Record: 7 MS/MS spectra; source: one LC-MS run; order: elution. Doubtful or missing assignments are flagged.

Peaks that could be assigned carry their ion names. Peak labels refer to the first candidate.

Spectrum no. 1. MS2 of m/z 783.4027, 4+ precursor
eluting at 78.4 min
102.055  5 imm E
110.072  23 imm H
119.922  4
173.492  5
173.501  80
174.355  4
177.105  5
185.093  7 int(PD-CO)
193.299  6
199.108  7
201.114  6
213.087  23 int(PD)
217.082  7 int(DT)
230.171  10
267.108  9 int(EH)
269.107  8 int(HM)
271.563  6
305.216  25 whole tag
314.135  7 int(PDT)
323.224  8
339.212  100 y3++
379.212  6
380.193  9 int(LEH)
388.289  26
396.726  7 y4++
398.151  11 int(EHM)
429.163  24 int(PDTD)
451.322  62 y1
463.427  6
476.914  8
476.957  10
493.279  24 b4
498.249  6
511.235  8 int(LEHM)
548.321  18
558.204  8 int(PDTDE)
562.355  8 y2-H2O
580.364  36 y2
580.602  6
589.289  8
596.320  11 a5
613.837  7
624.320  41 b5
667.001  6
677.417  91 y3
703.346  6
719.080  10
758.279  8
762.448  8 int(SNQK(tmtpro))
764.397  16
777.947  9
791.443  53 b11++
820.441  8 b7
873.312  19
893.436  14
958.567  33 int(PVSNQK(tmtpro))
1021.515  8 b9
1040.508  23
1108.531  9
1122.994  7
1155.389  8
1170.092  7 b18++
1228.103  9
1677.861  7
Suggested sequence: ILEHMPVSNQK(tmtpro)PDTDEAEDPEK(tmtpro) (90%)

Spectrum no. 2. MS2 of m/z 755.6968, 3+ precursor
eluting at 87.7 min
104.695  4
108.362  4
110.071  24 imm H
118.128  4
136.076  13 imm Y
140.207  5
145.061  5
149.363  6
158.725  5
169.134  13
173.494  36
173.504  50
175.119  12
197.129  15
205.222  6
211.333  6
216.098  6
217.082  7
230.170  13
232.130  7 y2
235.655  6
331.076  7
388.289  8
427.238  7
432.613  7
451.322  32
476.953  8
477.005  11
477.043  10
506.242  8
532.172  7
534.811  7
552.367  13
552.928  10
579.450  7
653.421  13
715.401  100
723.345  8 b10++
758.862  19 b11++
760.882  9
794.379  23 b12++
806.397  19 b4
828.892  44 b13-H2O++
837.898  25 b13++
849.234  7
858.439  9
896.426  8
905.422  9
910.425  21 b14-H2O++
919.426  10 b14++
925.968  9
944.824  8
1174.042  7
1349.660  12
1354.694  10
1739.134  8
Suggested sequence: (tmtpro)-DRDN(deam)HC(cam)GLATAASYPVVN (70%)

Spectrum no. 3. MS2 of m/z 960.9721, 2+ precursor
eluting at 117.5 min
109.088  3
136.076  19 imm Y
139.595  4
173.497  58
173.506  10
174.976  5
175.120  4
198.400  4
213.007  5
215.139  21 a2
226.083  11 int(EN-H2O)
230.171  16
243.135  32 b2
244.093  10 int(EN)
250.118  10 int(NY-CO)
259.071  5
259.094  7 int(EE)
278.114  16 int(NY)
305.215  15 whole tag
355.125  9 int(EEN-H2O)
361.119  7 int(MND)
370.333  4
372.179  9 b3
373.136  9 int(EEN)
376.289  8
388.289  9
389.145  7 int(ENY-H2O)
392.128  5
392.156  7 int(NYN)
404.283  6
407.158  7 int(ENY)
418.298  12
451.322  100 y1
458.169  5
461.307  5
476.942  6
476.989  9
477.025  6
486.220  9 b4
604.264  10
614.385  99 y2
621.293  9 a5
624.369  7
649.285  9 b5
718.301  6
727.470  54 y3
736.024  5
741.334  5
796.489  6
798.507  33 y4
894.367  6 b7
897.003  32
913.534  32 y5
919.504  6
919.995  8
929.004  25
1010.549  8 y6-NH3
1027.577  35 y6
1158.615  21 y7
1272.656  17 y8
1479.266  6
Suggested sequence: LEENYNMNDALYK(tmtpro) (99%)

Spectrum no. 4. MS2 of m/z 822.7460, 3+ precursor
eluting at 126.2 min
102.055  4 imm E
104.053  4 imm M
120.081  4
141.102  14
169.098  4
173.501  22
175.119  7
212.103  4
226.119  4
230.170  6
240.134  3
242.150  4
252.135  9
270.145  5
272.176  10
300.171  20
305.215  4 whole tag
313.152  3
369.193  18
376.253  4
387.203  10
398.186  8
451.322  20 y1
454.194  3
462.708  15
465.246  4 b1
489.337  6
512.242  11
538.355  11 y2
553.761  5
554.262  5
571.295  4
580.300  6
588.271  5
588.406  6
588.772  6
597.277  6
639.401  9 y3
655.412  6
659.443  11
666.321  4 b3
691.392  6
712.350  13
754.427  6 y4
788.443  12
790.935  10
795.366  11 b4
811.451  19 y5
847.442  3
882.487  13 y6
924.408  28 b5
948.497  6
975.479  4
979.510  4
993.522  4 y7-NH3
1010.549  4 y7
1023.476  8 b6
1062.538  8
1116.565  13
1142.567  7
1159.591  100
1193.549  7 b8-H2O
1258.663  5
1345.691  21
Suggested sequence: (tmtpro)-C(cam)SNEEVTSMIQAGDTSK(tmtpro) as its M+1 isotope (99%)

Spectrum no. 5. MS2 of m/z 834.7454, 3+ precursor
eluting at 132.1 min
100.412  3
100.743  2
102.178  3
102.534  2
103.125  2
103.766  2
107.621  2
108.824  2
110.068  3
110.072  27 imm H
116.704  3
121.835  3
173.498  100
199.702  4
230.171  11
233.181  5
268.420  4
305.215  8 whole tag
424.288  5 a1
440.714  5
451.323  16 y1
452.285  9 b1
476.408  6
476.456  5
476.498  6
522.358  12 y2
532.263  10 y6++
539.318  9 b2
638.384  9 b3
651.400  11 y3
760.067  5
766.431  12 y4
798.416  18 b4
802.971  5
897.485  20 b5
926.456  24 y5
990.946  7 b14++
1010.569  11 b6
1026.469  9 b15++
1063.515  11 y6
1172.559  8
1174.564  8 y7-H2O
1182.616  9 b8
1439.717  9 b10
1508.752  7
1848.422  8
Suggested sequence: (tmtpro)-FSVC(cam)VLGDQQ(deam)HC(cam)DEAK(tmtpro) (50%); alternatively (tmtpro)-FSVC(cam)VLGDQ(deam)QHC(cam)DEAK(tmtpro) (45%)

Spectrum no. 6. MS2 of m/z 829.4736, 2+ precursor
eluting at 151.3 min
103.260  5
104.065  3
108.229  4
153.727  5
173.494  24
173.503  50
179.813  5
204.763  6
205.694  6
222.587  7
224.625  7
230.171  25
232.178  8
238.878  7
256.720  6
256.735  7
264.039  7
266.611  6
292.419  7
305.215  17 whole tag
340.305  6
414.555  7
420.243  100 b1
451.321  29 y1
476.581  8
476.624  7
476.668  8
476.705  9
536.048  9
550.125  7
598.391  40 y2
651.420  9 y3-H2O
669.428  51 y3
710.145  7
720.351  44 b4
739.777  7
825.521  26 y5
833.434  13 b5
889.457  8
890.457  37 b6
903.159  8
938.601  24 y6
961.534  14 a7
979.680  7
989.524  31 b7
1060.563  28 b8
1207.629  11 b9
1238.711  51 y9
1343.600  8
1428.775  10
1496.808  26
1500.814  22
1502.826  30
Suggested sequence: (tmtpro)-N(deam)GQDLGVAFK(tmtpro) (99%)

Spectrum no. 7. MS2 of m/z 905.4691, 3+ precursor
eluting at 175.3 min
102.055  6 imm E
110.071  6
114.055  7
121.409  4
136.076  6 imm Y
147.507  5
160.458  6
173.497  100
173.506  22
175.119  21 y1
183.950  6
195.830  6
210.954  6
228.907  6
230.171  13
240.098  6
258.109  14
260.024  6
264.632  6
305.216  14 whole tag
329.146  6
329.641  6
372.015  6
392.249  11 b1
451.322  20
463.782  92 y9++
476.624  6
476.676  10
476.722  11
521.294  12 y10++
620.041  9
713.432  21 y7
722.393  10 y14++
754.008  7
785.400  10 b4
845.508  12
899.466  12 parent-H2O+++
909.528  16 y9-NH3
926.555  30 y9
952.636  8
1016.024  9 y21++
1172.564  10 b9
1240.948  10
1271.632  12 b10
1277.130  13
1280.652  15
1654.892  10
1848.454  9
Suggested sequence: (tmtpro)-SYETMAGAGVPFSAN(deam)GRPLASGIR (90%)

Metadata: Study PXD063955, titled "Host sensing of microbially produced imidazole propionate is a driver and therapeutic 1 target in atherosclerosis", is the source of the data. Sample from Mus musculus. Proteolysis was carried out with trypsin. Instrument used: Orbitrap Fusion. Fragmentation used: HCD.